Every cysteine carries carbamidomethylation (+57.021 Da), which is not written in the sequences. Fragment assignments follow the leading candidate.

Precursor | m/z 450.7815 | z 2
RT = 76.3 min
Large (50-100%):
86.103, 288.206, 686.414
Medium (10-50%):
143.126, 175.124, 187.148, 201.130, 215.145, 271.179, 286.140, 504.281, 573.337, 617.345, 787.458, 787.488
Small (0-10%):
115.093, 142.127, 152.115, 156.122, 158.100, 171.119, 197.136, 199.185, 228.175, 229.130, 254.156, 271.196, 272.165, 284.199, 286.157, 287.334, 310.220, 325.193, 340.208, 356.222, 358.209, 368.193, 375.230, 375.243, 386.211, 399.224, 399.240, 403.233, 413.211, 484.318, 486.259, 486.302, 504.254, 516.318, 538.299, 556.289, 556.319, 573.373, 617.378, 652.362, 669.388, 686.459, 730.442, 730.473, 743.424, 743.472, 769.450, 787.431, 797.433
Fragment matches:
mz,ion
175.124,y1
187.148,a2
197.136,b2-H2O
215.145,b2
254.156,internal TLG-H2O
271.179,y2-NH3
272.165,internal TLG
284.199,internal LGL
286.140,internal GLD
288.206,y2
310.220,b3-H2O
386.211,y3-NH3
399.224,internal LGLD
403.233,y3
516.318,y4
556.319,y5-NH3
573.337,y5
669.388,y6-NH3
686.414,y6
769.450,y7-H2O
787.458,y7
Ranked matches:
* ITLGLDLR (confidence 99%)
Modifications: none | Elemental formula: C40H73N11O12 | Error: +4.9 ppm | Matched intensity: 59% | Backbone bonds with an ion: 7 of 7 | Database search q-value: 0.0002 | Taxon: Helicobacter pylori | Precursor neutral mass: 899.548 Da | Stretches of unproven order: none

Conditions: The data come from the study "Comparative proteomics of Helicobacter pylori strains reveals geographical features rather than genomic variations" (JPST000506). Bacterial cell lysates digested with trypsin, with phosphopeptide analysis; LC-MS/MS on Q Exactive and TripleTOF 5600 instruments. Sample details: organism: Helicobacter pylori. Digest: trypsin.